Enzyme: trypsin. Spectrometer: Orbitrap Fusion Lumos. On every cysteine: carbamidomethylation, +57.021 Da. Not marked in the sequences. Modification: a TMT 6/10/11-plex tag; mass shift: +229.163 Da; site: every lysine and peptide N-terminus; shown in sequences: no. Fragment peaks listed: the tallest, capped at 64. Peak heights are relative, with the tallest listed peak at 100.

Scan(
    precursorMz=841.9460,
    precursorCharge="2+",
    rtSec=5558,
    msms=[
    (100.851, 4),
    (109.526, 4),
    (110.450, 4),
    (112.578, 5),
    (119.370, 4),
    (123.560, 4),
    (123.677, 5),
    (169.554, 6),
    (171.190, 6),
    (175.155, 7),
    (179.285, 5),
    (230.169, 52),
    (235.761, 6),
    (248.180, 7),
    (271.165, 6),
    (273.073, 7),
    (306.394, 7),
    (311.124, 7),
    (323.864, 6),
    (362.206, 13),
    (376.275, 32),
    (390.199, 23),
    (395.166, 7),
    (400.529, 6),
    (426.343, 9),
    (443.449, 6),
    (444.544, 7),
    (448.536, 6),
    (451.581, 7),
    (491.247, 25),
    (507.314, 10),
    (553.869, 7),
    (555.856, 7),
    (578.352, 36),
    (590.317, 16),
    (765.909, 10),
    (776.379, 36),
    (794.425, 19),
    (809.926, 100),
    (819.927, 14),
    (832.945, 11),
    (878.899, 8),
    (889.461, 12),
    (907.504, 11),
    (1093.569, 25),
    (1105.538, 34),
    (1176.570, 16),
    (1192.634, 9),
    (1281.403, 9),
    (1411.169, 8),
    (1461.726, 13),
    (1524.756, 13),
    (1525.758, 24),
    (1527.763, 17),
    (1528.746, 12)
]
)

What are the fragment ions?
376.275 (y1), 507.314 (y2), 578.352 (y3), 794.425 (y5), 907.504 (y6), 1093.569 (y8), 1192.634 (y9), 390.199 (b1), 491.247 (b2), 590.317 (b3), 776.379 (b5), 889.461 (b6), 1105.538 (b8), 1176.570 (b9), 362.206 (a1), 832.945 (prec-H2O^2), 230.169 (tag ion)

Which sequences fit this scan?
1. CTVGEITDAMK (99%)